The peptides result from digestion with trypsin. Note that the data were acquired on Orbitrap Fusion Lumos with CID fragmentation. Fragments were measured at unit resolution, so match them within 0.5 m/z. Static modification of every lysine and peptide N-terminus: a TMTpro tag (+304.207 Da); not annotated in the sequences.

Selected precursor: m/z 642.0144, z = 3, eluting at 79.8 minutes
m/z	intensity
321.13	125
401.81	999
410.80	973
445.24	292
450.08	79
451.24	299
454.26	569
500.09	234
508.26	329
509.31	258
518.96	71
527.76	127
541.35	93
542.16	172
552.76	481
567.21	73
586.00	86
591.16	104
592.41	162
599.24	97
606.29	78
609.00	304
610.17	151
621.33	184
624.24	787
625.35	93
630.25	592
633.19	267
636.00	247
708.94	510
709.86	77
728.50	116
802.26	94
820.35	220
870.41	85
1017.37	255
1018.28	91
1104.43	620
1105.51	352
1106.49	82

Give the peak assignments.
410.80 [y5^2]; 1104.43 [b7]; 454.26 [y6^2]; 708.94 [b10^2]; 552.76 [b7^2]; 1105.51 [b7+i]; 508.26 [y2]; 451.24 [y1]; 445.24 [y6-H2O^2]; 1017.37 [b6]; 636.00 [prec-H2O^3]; 500.09 [b6-H2O^2]; 820.35 [y5]; 592.41 [b8-H2O^2]; 527.76 [y7^2]; 728.50 [b11-H2O^2]; 1018.28 [b6+i]; 870.41 [b5]; 518.96 [y7-H2O^2]

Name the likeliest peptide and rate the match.
TFDTTFSPNTGK [99%]

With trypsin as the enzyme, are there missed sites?
Missed sites: 0.

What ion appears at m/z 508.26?
The ion observed at m/z 508.26 is y2. It represents the last 2 residues (GK), charge 1+.

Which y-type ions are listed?
y1, y2, y5, y6 and y7.